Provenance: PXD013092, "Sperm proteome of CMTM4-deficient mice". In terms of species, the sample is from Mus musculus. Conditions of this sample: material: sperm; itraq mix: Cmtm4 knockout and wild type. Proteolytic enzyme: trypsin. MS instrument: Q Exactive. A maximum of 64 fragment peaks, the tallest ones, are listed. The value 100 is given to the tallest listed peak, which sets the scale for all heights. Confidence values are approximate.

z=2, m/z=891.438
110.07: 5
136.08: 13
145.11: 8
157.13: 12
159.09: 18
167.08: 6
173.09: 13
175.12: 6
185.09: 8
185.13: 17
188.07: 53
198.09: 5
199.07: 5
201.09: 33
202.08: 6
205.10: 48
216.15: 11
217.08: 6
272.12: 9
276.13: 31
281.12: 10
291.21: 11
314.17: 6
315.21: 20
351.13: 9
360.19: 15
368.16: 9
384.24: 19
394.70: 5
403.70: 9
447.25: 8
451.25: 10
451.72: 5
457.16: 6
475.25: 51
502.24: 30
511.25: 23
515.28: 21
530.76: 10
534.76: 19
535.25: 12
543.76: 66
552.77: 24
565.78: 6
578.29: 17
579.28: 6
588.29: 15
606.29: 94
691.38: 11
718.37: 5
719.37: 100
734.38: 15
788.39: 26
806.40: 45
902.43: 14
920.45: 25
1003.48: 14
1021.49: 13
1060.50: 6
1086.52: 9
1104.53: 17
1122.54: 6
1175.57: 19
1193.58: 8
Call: [iTRAQ4plex]-AVC[Carbamidomethyl]MLSNTTAIAEAW
ID confidence: 99%
Alternative assignments: none
Formula: C74[13C]3H124N19[15N]O24S2
Calculated mass: 1780.8610 Da
Matched intensity: 59%
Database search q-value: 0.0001
Peptide ends: one end was not made by the enzyme
Order not shown by the fragments: I11-E13
Assigned peaks:
110.07: 5 n/a
136.08: 13 n/a
145.11: 8 intact tag
157.13: 12 AI-CO internal
159.09: 18 imm. W
167.08: 6 n/a
173.09: 13 TA internal
175.12: 6 n/a
185.09: 8 n/a
185.13: 17 AI internal
188.07: 53 n/a
198.09: 5 n/a
199.07: 5 n/a
201.09: 33 AE internal
202.08: 6 SN internal
205.10: 48 y1
216.15: 11 b1
217.08: 6 n/a
272.12: 9 AEA internal
276.13: 31 y2
281.12: 10 n/a
291.21: 11 n/a
314.17: 6 IAE internal
315.21: 20 b2
351.13: 9 n/a
360.19: 15 n/a
368.16: 9 n/a
384.24: 19 n/a
394.70: 5 n/a
403.70: 9 n/a
447.25: 8 a3
451.25: 10 n/a
451.72: 5 n/a
457.16: 6 n/a
475.25: 51 b3
502.24: 30 n/a
511.25: 23 n/a
515.28: 21 n/a
530.76: 10 n/a
534.76: 19 n/a
535.25: 12 n/a
543.76: 66 n/a
552.77: 24 n/a
565.78: 6 n/a
578.29: 17 a4
579.28: 6 n/a
588.29: 15 n/a
606.29: 94 b4
691.38: 11 a5
718.37: 5 n/a
719.37: 100 b5
734.38: 15 n/a
788.39: 26 b6-H2O
806.40: 45 b6
902.43: 14 b7-H2O
920.45: 25 b7
1003.48: 14 b8-H2O
1021.49: 13 b8
1060.50: 6 n/a
1086.52: 9 n/a
1104.53: 17 b9-H2O
1122.54: 6 b9
1175.57: 19 b10-H2O
1193.58: 8 b10